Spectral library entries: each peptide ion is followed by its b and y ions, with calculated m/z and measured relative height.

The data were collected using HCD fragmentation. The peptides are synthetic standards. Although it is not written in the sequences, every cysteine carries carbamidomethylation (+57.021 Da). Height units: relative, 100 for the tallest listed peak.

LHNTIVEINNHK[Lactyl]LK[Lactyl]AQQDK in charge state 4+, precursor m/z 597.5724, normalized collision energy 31
147.113 40 y1+
233.624 3 b4++
251.150 34 b2+
259.632 2 y4++
262.140 14 y2+
290.166 7 b5++
339.700 4 b6++
365.193 12 b3+
368.208 1 y8+++
390.198 12 y3+
395.209 4 y6++
429.226 4 b11+++
466.241 52 b4+
518.257 18 y4+
527.618 1 y12+++
551.809 1 y8++
570.632 2 y13+++
574.807 1 b10++
579.325 66 b5+
589.294 100 y5+
620.338 16 y9++
641.350 1 y15+++
643.336 9 b11++
677.360 17 y10++
678.393 22 b6+
734.381 39 y11++
743.394 3 b12++
789.410 19 y6+
790.923 45 y12++
799.936 9 b13++
807.436 17 b7+
855.444 36 y13++
899.994 5 b14++
902.494 14 y7+
904.979 28 y14++
961.521 1 y15++
1034.563 1 b9+
1102.610 10 y8+
1148.606 1 b10+
1239.669 3 y9+
1353.712 1 y10+
1467.755 1 y11+

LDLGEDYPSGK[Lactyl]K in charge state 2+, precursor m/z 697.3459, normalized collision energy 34
147.113 10 y1+
229.118 39 b2+
342.202 2 b3+
347.229 10 y2+
399.224 3 b4+
404.250 11 y3+
491.282 7 y4+
528.266 2 b5+
588.335 100 y5+
643.293 2 b6+
751.398 42 y6+
866.425 33 y7+
995.468 16 y8+
1052.490 79 y9+
1165.573 20 y10+
1280.600 16 y11+

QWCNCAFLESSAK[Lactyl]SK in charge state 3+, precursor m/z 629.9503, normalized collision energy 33
147.113 44 y1+
234.145 25 y2+
315.145 8 b2+
340.185 7 y6++
434.261 32 y3+
505.298 30 y4+
592.330 45 y5+
679.362 95 y6+
808.405 100 y7+
921.489 53 y8+
1068.557 29 y9+

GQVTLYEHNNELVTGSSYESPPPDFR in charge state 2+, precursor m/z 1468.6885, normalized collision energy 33
175.119 16 y1+
186.087 13 b2+
322.187 100 y2+
386.203 8 b4+
534.267 5 y4+
631.320 10 y5+
728.373 32 y6+
815.405 13 y7+
928.452 9 b8+
1285.581 7 b11+
1338.596 10 y12+
1439.644 12 y13+

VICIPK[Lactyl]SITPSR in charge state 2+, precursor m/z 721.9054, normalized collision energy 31
175.119 12 y1+
213.160 16 b2+
359.204 8 y3+
460.251 5 y4+
479.272 34 y8++
535.814 3 y9++
573.336 3 y5+
634.850 1 b11++
660.367 4 y6+
860.484 4 y7+
870.475 2 b7+
957.536 100 y8+
1070.620 12 y9+

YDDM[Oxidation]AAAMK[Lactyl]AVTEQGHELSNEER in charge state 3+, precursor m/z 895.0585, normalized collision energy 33
175.119 24 y1+
279.098 17 b2+
304.162 32 y2+
394.124 63 b3+
433.204 5 y3+
507.236 11 y8++
535.747 7 y9++
541.160 19 b4+
547.247 12 y4+
599.776 9 y10++
612.197 10 b5+
634.279 40 y5+
664.297 5 y11++
683.234 8 b6+
714.821 30 y12++
747.363 44 y6+
754.271 6 b7+
764.355 25 y13++
799.874 43 y14++
876.406 48 y7+
885.312 3 b8+
899.932 41 y15++
965.452 33 y16++
1000.971 44 y17++
1013.465 37 y8+
1036.489 26 y18++
1070.486 76 y9+
1072.008 17 y19++
1145.526 3 y20++
1198.545 43 y10+
1255.533 3 b11+
1327.587 37 y11+
1428.635 100 y12+
1527.703 37 y13+
1598.740 44 y14+
1798.857 5 y15+

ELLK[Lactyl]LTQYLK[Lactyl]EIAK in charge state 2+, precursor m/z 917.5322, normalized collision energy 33
147.113 16 y1+
218.150 19 y2+
243.134 56 b2+
331.234 18 y3+
356.218 14 b3+
460.277 27 y4+
556.334 26 b4+
660.393 34 y5+
669.418 5 b5+
770.466 2 b6+
773.477 29 y6+
898.524 2 b7+
936.540 36 y7+
1061.588 6 b8+
1064.599 26 y8+
1165.646 100 y9+
1278.730 82 y10+
1478.846 27 y11+
1591.931 7 y12+

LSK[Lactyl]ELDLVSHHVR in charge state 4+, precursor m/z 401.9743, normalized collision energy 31
175.119 100 y1+
201.123 32 b2+
206.127 1 y3++
265.645 7 b4++
274.187 11 y2+
274.656 25 y4++
283.168 1 y7+++
318.172 49 y5++
359.205 18 y9+++
367.706 43 y6++
411.246 33 y3+
424.248 19 y7++
468.925 2 y11+++
481.762 28 y8++
529.292 3 b9++
530.282 41 b4+
538.304 3 y9++
548.305 15 y4+
602.825 1 y10++
635.337 44 y5+
643.366 4 b5+
734.406 11 y6+
758.393 3 b6+
847.490 1 y7+

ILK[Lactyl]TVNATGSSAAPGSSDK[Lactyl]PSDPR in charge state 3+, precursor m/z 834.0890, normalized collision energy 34
175.119 20 y1+
272.172 100 y2+
386.203 10 y6++
427.292 6 b3+
457.271 6 b8++
571.283 10 y5+
607.786 8 y11++
771.400 10 y6+
812.488 9 b7+
886.427 3 y7+
973.458 3 y8+
1214.565 32 y11+
1285.602 3 y12+

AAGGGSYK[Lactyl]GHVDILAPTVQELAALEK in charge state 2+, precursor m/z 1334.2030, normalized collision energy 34
147.113 20 y1+
276.155 27 y2+
389.239 30 y3+
460.277 40 y4+
531.314 40 y5+
644.398 26 y6+
699.854 7 b14++
735.373 6 b15++
764.357 11 b8+
773.440 15 y7+
883.957 5 b18++
901.499 15 y8+
958.438 45 b10+
1000.567 10 y9+
1012.508 14 b20++
1057.506 39 b11+
1172.533 60 b12+
1198.668 59 y11+
1269.705 26 y12+
1285.617 47 b13+
1382.789 11 y13+
1398.701 65 b14+
1469.738 100 b15+
1495.873 7 y14+
1610.900 15 y15+

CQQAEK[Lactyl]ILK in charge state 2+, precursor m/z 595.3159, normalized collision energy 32
147.113 82 y1+
260.197 58 y2+
373.281 29 y3+
387.242 2 y6++
417.155 1 b3+
451.271 1 y7++
515.301 6 y8++
573.397 36 y4+
617.235 1 b5+
702.440 42 y5+
773.477 100 y6+
901.535 90 y7+
1029.594 3 y8+

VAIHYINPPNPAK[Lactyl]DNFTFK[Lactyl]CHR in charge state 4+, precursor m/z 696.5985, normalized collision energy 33
171.113 8 b2+
175.119 20 y1+
284.197 1 b3+
312.178 12 y2+
406.227 13 b7++
421.256 23 b4+
454.753 6 b8++
560.301 1 b10++
584.319 35 b5+
648.793 1 y9++
697.403 11 b6+
811.446 100 b7+
908.499 3 b8+
1067.509 1 y7+
1119.595 6 b10+

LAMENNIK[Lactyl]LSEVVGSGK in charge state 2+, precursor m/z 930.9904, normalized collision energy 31
147.113 21 y1+
185.128 43 b2+
204.134 22 y2+
291.166 17 y3+
316.169 12 b3+
348.188 100 y4+
445.212 17 b4+
447.256 69 y5+
546.325 22 y6+
559.254 23 b5+
593.810 2 b10++
673.297 15 b6+
675.367 18 y7+
708.888 1 y13++
762.399 58 y8+
773.410 1 y14++
786.381 20 b7+
829.427 53 b15++
838.930 1 y15++
875.483 64 y9+
1075.599 92 y10+
1099.582 3 b9+
1186.614 4 b10+
1188.683 23 y11+
1302.726 19 y12+
1416.769 22 y13+
1513.793 1 b13+
1545.812 2 y14+
1657.847 1 b15+
1676.852 2 y15+

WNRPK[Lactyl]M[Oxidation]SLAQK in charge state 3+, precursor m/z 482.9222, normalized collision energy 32
147.113 70 y1+
229.119 17 b3++
230.150 3 y4++
273.666 2 y5++
275.171 22 y2+
277.645 1 b4++
301.130 5 b2+
346.208 12 y3+
347.184 6 y6++
377.703 3 b5++
451.221 21 b6++
457.231 12 b3+
459.293 6 y4+
494.737 1 b7++
495.768 4 y8++
546.325 25 y5+
551.279 8 b8++
554.283 8 b4+
573.819 12 y9++
630.840 100 y10++
650.827 9 b10++
693.360 3 y6+
754.399 5 b5+
901.435 1 b6+
990.529 3 y8+